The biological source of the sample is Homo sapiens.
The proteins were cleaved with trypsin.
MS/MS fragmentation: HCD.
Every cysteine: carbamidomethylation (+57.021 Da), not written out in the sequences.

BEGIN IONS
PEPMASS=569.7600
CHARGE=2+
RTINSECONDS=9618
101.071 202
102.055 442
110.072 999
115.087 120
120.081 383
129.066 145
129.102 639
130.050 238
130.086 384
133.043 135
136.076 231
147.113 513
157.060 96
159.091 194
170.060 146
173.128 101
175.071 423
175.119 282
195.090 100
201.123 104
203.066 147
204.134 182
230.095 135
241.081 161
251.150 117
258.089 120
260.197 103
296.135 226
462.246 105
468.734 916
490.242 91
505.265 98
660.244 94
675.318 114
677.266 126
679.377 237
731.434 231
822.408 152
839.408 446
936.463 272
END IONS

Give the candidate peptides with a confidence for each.
DSPCNSFAIK
Conf.: 0.90

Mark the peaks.
147.11 y1 +K, 260.20 y2 +I, 679.38 y6, 839.41 y7 +C, 936.46 y8 +P, 468.73 y8++, 203.07 b2 +DS, 129.10 y1-H2O, 130.09 y1-NH3, 175.07 a2, 120.08 F immonium, 133.04 C(cam) immonium

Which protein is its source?
Androglobin (ADGB, Q8N7X0), residues 1097 to 1106.